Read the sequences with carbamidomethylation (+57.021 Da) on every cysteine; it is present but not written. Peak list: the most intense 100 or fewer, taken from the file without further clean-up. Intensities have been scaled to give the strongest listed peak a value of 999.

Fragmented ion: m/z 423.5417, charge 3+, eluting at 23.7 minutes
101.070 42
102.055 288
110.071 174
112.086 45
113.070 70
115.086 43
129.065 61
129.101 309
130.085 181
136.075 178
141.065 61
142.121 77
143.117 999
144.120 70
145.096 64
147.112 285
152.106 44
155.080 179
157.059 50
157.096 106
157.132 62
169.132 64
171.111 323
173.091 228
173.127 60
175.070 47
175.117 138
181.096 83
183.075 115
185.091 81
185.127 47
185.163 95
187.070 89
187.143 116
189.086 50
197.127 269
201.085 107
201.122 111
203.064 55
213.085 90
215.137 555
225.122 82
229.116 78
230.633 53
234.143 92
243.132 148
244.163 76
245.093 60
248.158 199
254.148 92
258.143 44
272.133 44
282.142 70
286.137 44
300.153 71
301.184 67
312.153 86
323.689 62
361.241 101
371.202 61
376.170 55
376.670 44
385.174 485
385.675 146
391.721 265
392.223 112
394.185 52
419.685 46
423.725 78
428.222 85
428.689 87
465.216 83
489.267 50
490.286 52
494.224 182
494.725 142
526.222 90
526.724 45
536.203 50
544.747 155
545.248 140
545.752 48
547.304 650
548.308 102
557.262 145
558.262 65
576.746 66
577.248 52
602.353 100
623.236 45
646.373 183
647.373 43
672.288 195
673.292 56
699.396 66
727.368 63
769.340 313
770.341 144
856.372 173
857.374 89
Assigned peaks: imm(E) 102.055, imm(H) 110.071, y1-H2O 129.101, y1-NH3 130.085, a2 143.117, a2 iso1 144.120, y1 147.112, b2 171.111, y2 234.143, b3-H2O 282.142, b3 300.153, y3 371.202, y7-H2O^2 376.170, y7-H2O^2 iso1 376.670, y7^2 385.174, y7^2 iso1 385.675, y8-H2O^2 419.685, y4 428.222, y8^2 428.689, internal-PDEGH 536.203, y5 557.262, y5 iso1 558.262, internal-PDEGHS 623.236, y6 672.288, y6 iso1 673.292, y7 769.340, y7 iso1 770.341, y8 856.372, y8 iso1 857.374
Proposed peptide: AVELSPDEGHSK
Certainty: high
Chemical formula: C53H85N15O21
Calculated mass: 1267.6044 Da
Precursor mass error: -0.9 ppm
Intensity explained: 41%
Backbone bonds with an ion: 10 of 11
Protein's organism: Sparus aurata
Residues the ladder does not order: A1-V2

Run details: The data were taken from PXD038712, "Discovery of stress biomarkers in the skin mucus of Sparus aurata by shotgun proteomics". The sample analysed here came from Sparus aurata. Sample conditions: material: skin mucus; treatment: repeated net-handling. The peptides come from proteins digested with trypsin. Analysis was carried out on Q Exactive.